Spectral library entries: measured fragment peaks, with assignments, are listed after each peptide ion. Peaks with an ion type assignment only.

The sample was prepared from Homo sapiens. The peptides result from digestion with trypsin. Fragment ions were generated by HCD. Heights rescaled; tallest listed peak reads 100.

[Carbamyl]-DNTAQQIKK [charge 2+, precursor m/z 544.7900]
-----
84.05 21% Q-NH3 immonium
84.08 67% K-NH3 immonium
86.10 21% L/I immonium
87.06 17% N immonium
88.04 15% D immonium
101.07 17% Q immonium
129.10 100% y1-H2O
130.09 23% y1-NH3
131.05 9% a1
147.11 33% y1
159.04 6% b1
257.20 3% y2-H2O
275.21 18% y2
356.12 5% b3-H2O
374.13 5% b3
388.29 3% y3
408.75 3% y7^2+
427.15 5% b4-H2O
465.77 4% y8^2+
627.39 3% y5-NH3
644.41 3% y5
715.45 18% y6
816.48 11% y7
-----
Estimated confidence: 99%

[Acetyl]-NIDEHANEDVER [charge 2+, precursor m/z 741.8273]
-----
110.07 48% H immonium
129.07 5% a1
157.06 18% b1
158.09 10% y1-NH3
175.12 64% y1
201.12 7% internal ID-CO
209.10 9% internal HA
229.12 22% internal ID
242.15 13% a2
245.08 5% internal DE
249.10 10% internal EH-H2O
267.11 18% internal EH
270.14 22% b2
287.14 8% y2-NH3
304.16 13% y2
358.16 9% internal IDE
368.15 9% b3-NH3
385.17 23% b3
403.23 49% y3
485.22 25% y8^2+
518.26 11% y4
607.26 14% y10^2+
647.30 15% y5
651.27 19% b5
663.80 17% y11^2+
722.32 11% b6
761.34 58% y6
832.38 100% y7
969.44 60% y8
1080.47 10% y9-H2O
1098.48 25% y9
1213.51 54% y10
-----
Estimated confidence: 99%

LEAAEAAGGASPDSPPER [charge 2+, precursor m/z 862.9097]
-----
143.08 2% internal AA
175.12 9% y1
201.09 9% internal EA
215.14 8% a2
243.13 18% b2
272.12 16% internal EAA
314.17 30% b3
343.16 12% internal AAEA
357.21 6% a4
385.21 18% b4
401.17 3% internal EAAE
401.21 3% y3
486.25 4% a5
496.24 4% b5-H2O
498.27 43% y4
514.25 8% b5
567.28 7% b6-H2O
656.32 17% b7
700.33 2% y6
713.35 6% b8
770.37 7% b9
797.38 57% y7
841.41 10% b10
853.91 7% parent-H2O^2+
884.41 43% y8
928.44 4% b11
955.45 18% y9
1012.48 29% y10
1069.49 100% y11
1211.57 40% y13
1227.55 3% b14
1340.60 16% y14
1411.66 3% y15
-----
Estimated confidence: 99%

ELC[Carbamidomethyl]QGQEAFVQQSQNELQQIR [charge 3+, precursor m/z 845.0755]
-----
101.07 30% Q immonium
120.08 81% F immonium
133.04 37% C(cam) immonium
158.09 8% y1-NH3
175.12 100% y1
186.09 8% internal QG
198.09 11% internal QS-H2O
215.14 22% a2
216.10 18% internal QS
225.12 11% b2-H2O
228.13 28% internal VQ
244.09 9% internal NE
257.12 24% internal QQ
288.20 43% y2
289.10 32% internal C[Carbamidomethyl]Q
314.14 9% internal QGQ
326.14 10% internal QQS-H2O
344.16 8% internal QQS
385.15 38% b3-H2O
403.16 13% b3
416.26 60% y3
474.17 12% internal C[Carbamidomethyl]QGQ
513.21 9% b4-H2O
544.32 72% y4
570.23 22% b5-H2O
613.32 15% y10-H2O^2+
657.40 63% y5
677.35 29% y11-H2O^2+
716.30 11% b6
786.44 37% y6
827.33 23% b7-H2O
828.32 14% b7-NH3
883.47 9% y7-NH3
898.37 15% b8-H2O
900.49 83% y7
916.38 35% b8
1011.53 15% y8-NH3
1028.55 43% y8
1046.42 8% b9-NH3
1063.45 23% b9
1098.56 15% y9-NH3
1115.58 83% y9
1162.52 11% b10
1226.61 19% y10-NH3
1243.64 40% y10
1354.68 14% y11-NH3
1371.69 20% y11
-----
Estimated confidence: 99%

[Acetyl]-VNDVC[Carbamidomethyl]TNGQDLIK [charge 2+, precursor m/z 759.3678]
-----
114.09 40% a1
129.10 18% y1-H2O
130.09 13% y1-NH3
133.04 6% C(cam) immonium
147.11 27% y1
201.12 5% internal DL-CO
228.13 5% a2
229.12 10% internal DL
230.08 6% internal ND
238.12 31% b2-H2O
239.10 12% b2-NH3
256.13 18% b2
260.20 11% y2
301.11 8% internal GQD
329.15 10% internal NDV
353.15 22% b3-H2O
354.13 11% b3-NH3
371.16 100% b3
373.28 12% y3
414.20 5% internal GQDL
415.16 7% internal NGQD
442.23 5% a4
470.22 7% b4
488.31 15% y4
673.39 22% y6
787.43 19% y7
888.48 25% y8
1048.51 50% y9
1147.58 13% y10
-----
Estimated confidence: 99%